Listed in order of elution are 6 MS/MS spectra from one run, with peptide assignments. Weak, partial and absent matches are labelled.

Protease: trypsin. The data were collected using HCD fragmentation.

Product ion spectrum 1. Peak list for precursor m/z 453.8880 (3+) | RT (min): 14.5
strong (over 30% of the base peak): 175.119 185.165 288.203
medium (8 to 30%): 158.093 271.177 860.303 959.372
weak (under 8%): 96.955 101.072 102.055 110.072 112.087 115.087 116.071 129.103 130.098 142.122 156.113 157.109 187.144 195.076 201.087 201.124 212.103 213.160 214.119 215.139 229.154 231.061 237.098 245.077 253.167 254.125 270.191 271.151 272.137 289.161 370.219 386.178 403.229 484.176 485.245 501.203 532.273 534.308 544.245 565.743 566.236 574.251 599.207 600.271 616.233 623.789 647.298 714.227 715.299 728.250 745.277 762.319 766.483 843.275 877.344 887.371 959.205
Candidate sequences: {"LVNRDDDEDLR": "99%"}
PTMs: none
Fragment assignments: imm(E) (102.06), imm(R-NH3) (112.09), y1-H2O (157.11), y1-NH3 (158.09), y1 (175.12), a2 (185.17), b2 (213.16), int VN (214.12), int DD (231.06), int DE (245.08), y2-H2O (270.19), int NR (271.15), y2-NH3 (271.18), int RD (272.14), y2 (288.20), int VNR (370.22), int NRD (386.18), y3 (403.23), int VNRD (485.25), int NRDD (501.20), y4 (532.27), y9-NH3(2+) (565.74), y9(2+) (574.25), y10(2+) (623.79), y5 (647.30), y6 (762.32), y7 (877.34)

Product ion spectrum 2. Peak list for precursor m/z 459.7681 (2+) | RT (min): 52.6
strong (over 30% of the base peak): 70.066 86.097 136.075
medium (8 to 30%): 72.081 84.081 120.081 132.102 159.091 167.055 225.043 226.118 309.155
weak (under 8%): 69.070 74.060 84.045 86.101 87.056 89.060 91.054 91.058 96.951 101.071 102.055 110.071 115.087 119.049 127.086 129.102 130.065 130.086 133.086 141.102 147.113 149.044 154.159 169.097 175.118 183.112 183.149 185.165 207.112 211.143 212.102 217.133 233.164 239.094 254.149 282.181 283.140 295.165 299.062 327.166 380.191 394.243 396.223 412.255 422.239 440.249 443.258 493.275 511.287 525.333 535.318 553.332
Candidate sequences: {"LPAGTIAYL": "75%"}
Fragment assignments: imm(P) (70.07), imm(T) (74.06), imm(L/I) (86.10), y1 (132.10), imm(Y) (136.08), int PA-CO (141.10), int PA (169.10), a2 (183.15), b2 (211.14), int PAG (226.12), b3 (282.18), y2 (295.17), int PAGT (327.17), a5 (412.26), b5-H2O (422.24), b5 (440.25), int PAGTIA (511.29), b6-H2O (535.32), b6 (553.33)

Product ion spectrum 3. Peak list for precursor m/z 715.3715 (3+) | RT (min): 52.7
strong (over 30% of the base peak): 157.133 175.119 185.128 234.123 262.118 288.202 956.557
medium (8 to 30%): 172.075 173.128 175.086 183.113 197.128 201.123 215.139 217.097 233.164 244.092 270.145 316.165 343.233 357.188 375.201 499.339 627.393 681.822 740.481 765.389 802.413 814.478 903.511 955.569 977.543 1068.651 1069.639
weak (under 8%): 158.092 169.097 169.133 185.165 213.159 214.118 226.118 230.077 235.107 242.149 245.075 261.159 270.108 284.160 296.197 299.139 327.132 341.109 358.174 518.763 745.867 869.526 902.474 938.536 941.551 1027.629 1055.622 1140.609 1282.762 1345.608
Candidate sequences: {"NFLAGDEDNVISQ[+0.9840]IQRPVK": "90%", "NFLAGDEDN[+0.9840]VISQIQRPVK": "10%"}
Positional isomers that this scan does not fully resolve.
PTMs: deamidation on Q13
Fragment assignments, assuming the first: a2 (234.12), int LAG (242.15), int AGD (244.09), b2 (262.12), y3 (343.23), b3-H2O (357.19), b3-NH3 (358.17), b3 (375.20), y4 (499.34), y5 (627.39), y6 (740.48), y7 (869.53), y8-H2O (938.54), y8 (956.56), y9 (1069.64), y11 (1282.76)

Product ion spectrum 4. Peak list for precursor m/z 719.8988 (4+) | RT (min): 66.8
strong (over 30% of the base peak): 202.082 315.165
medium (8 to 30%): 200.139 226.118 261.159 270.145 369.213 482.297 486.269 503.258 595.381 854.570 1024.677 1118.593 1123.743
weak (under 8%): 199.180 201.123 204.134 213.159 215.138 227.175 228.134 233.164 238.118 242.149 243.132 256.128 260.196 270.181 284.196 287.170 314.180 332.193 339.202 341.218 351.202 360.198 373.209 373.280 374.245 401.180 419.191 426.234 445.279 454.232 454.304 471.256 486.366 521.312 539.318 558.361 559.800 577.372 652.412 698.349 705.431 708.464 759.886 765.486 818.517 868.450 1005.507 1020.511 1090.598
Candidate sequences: {"RTIDPN[+0.9840]GLHLPSFSPSPQLIFIIQGK": "85%"}
PTMs: deamidation on N6
Fragment assignments: y2 (204.13), y3-H2O (314.18), y3-NH3 (315.17), y3 (332.19), int PQL (339.20), int LIF (374.25), int PSFS (419.19), int SPQL (426.23), y4 (445.28), b4 (486.27), b9(2+) (503.26), y5 (558.36), b10(2+) (559.80), b6 (698.35), y6 (705.43), b14-H2O(2+) (759.89), y7 (818.52), b8 (868.45), b9 (1005.51), a10 (1090.60), b10 (1118.59)

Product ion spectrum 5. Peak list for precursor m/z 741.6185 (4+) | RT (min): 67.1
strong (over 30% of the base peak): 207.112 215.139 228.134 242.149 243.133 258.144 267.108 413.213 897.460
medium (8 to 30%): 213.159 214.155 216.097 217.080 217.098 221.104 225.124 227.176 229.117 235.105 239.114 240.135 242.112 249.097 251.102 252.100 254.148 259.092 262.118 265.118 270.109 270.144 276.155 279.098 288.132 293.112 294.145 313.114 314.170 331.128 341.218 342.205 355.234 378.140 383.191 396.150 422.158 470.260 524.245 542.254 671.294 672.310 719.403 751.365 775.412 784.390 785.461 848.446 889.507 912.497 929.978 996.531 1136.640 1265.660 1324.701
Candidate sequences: {"NILEASFNTDYEEIEK[+57.0215]ILLEEHEK": "60%", "NILEASFNTDYEEIE[+57.0215]KILLEEHEK": "15%"}
Positional isomers that this scan does not fully resolve.
Fragment assignments, assuming the first: y3(2+) (207.11), b2 (228.13), y2-H2O (258.14), y2 (276.16), int LEA (314.17), b3 (341.22), int EEH-H2O (378.14), int EEH (396.15), y3 (413.21), int YEE (422.16), b4 (470.26), y4-H2O (524.25), y4 (542.25), y5 (671.29), y11(2+) (719.40), b7 (775.41), y6 (784.39), y13(2+) (848.45), y7 (897.46), y14(2+) (929.98), y10 (1324.70)

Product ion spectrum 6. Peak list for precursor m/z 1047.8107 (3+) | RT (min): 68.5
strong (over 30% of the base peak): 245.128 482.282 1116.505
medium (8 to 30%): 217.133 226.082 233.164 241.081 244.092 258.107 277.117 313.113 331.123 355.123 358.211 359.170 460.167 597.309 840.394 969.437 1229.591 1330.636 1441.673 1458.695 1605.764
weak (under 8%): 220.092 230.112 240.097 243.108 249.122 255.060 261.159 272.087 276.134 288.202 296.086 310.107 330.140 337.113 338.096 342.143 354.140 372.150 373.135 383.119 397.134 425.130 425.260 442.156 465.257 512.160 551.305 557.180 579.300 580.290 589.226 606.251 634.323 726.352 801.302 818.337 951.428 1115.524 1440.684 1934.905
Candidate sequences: {"SDQENPFIFESNQFQTLFENEN[+0.9840]GHIR": "99%"}
PTMs: deamidation on N22
Fragment assignments: int PF-CO (217.13), int QT (230.11), int FI-CO (233.16), int QE-H2O (240.10), int NQ (243.11), int DQ (244.09), int PF (245.13), int FE-CO (249.12), int QE (258.11), int FI (261.16), int QF (276.13), int FE (277.12), y2 (288.20), b3-H2O (313.11), int SNQ (330.14), b3 (331.12), int QEN-H2O (354.14), int DQE-H2O (355.12), int PFI (358.21), int NPF (359.17), int QEN (372.15), int DQE (373.14), y3 (425.26), b4-H2O (442.16), b4 (460.17), y4-NH3 (465.26), y4 (482.28), b5-NH3 (557.18), y5 (597.31), int PFIFE (634.32), y6 (726.35), b7-NH3 (801.30), b7 (818.34), y7 (840.39), y8-H2O (951.43), y8 (969.44), y9 (1116.51), y10 (1229.59), y11 (1330.64), y12-H2O (1440.68), y12-NH3 (1441.67), y12 (1458.70), y13 (1605.76), y16 (1934.91)